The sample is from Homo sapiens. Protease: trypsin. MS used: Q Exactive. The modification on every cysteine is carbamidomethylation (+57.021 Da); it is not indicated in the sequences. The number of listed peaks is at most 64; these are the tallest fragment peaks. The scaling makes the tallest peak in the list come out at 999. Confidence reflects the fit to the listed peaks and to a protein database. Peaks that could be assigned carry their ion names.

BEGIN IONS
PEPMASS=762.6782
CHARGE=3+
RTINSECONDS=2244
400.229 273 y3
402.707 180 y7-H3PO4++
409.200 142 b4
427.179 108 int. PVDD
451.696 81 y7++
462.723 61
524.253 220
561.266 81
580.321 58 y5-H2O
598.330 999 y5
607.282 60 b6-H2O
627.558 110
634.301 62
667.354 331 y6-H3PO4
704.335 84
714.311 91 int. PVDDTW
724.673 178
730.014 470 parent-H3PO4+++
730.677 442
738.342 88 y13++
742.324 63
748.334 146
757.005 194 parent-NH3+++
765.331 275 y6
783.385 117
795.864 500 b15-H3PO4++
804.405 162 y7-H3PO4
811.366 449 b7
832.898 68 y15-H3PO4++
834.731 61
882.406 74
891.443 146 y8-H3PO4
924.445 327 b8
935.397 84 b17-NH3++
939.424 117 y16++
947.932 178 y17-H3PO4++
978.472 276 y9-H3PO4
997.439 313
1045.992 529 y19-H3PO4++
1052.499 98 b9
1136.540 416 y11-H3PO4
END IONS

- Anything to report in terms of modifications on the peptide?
  Yes. Modification entry: phosphorylation on S15.

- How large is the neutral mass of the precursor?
  Evaluating 3 × (m/z − 1.00728) gives 2285.013 Da.

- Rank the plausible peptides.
  PPVDDTWLQSASSHS[Phospho]PTPQR
Confidence: 98%

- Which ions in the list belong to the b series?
  b4, b7, b8 and b9.

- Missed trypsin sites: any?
  Zero.

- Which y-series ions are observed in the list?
  y3, y5, y6, y7, y13 and y16.

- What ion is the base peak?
  m/z 598.330 is assigned as y5, that is, the last 5 residues (PTPQR), charge 1+.